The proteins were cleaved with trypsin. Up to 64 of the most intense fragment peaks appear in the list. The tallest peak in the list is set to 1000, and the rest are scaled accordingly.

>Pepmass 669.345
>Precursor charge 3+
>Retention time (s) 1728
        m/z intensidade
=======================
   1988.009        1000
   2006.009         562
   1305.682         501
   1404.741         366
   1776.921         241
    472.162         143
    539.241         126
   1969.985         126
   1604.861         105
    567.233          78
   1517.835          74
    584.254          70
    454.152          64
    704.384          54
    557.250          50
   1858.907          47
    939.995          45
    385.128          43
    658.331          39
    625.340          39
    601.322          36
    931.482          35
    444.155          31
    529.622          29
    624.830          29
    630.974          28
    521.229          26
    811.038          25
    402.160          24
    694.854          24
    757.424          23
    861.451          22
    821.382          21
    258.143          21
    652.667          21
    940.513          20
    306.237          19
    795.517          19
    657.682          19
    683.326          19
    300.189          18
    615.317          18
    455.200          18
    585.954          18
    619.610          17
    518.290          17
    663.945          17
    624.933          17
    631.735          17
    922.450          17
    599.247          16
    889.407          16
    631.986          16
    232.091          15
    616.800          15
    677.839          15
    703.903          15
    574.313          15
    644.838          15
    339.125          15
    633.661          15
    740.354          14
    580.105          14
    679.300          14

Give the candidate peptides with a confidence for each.
QTGDSIVGTNYIRPSAAQK (prob. 0.99)

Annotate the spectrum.
* 2006.009 = p
* 1305.682 = y12
* 1404.741 = y13
* 1776.921 = y17
* 472.162 = b5-17
* 1604.861 = y15
* 1517.835 = y14
* 584.254 = b6-18
* 385.128 = b4-17
* 601.322 = y6
* 624.830 = y11^2
* 402.160 = b4
* 694.854 = b13-17^2
* 757.424 = y7
* 258.143 = y2-17
* 683.326 = b7-18
* 300.189 = internal SIV
* 574.313 = y10^2
* 644.838 = y12-17^2
* 740.354 = b8-18